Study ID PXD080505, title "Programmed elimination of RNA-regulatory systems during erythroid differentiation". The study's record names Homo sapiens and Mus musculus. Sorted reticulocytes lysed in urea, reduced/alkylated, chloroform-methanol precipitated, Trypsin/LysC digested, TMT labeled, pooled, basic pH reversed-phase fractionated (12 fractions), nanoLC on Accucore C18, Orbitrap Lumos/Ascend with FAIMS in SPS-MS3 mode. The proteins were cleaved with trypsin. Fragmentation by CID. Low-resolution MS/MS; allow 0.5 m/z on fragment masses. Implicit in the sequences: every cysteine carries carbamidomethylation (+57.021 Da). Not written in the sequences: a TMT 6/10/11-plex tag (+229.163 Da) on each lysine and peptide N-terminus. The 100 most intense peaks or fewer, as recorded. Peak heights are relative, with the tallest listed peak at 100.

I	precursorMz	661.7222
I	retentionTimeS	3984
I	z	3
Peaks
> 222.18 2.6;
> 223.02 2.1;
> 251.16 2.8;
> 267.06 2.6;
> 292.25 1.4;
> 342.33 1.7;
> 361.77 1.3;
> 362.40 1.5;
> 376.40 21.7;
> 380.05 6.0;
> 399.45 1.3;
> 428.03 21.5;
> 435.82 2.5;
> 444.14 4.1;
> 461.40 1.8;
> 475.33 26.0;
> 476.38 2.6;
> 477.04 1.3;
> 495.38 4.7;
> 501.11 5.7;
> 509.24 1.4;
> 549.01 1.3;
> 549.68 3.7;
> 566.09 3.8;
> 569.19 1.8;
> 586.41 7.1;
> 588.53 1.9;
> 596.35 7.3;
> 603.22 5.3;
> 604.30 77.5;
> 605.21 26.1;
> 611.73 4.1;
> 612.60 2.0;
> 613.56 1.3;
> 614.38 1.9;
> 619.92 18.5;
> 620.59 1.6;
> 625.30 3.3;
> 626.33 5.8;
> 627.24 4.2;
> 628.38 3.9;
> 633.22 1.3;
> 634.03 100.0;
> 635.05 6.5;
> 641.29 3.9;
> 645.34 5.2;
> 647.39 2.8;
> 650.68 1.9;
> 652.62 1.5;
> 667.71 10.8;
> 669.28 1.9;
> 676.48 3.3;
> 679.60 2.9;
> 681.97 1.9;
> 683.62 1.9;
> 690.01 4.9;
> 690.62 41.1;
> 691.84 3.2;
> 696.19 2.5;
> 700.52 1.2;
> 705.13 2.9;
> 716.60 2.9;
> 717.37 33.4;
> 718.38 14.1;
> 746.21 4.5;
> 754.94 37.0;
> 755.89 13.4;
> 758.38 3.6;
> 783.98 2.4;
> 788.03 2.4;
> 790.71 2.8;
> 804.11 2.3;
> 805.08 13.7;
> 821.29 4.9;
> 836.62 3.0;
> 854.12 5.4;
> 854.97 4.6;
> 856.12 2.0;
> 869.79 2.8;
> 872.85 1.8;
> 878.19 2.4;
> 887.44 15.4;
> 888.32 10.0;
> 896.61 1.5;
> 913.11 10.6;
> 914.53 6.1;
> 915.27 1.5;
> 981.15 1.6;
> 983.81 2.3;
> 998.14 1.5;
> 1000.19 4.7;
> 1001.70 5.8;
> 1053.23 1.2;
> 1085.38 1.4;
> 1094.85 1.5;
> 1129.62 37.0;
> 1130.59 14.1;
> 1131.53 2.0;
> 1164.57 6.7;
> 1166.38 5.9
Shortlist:
* LTNSLELEHIEVK - 0.99
PTMs: only the fixed ones
Elemental formula: C83[13C]8H153N19[15N]2O27
Monoisotopic mass: 1982.1454 Da
Precursor mass error: -0.3 ppm
Share of listed intensity explained: 62%
Bond coverage: 8 of 12
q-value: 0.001
Measured neutral mass: 1982.145 Da
Cleavage: one end was not made by the enzyme
Order taken from the database: L1-S4, L7-E8
Peak labels: 634.03 = b9++, 604.30 = y3, 690.62 = b10++, 754.94 = b11++, 1129.62 = b8, 717.37 = y4, 605.21 = y3 iso1, 475.33 = y2, 376.40 = y1, 428.03 = y5++, 887.44 = b6, 718.38 = y4 iso1, 1130.59 = b8 iso1, 888.32 = b6 iso1, 586.41 = y3-H2O, 645.34 = b4, 758.38 = b5, 476.38 = y2 iso1